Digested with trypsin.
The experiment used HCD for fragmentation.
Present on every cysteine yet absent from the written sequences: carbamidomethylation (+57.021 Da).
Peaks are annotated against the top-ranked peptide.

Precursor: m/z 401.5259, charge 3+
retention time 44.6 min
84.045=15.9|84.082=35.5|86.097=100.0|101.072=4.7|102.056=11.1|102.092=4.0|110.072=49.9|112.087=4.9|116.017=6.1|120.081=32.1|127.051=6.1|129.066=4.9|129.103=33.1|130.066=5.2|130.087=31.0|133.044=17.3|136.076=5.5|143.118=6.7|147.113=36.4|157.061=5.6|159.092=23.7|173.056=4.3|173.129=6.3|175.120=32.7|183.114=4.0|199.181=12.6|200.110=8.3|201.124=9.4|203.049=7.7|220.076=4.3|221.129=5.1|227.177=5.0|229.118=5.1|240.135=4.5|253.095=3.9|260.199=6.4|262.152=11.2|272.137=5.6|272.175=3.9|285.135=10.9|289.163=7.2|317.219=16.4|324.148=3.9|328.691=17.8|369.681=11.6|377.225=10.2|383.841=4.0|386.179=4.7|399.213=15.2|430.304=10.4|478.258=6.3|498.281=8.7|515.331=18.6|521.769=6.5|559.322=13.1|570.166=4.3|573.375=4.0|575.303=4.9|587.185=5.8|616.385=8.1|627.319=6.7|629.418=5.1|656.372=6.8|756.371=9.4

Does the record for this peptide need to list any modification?
No reportable modification.

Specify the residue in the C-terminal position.
That is lysine (K).

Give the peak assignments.
  86.097 immonium L/I
  110.072 immonium H
  147.113 y1
  84.082 immonium K-NH3
  129.103 y1-H2O
  130.087 y1-NH3
  159.092 immonium W
  133.044 a1
  317.219 y3
  430.304 y4
  377.225 y6^2
  616.385 y5
  521.769 y9^2
  260.199 y2
  478.258 y8^2
  587.185 b5
  220.076 a2
  253.095 internal DH
  324.148 internal HW

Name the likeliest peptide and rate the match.
CSSDHWIGLK - secure, 99%
Probably mixed in: TFHFNTVEEVHSR, 4+, precursor 401.45. Ions: y1 175.120, y2 262.152, y3 399.213, y4 498.281, y5 627.319, y6 756.371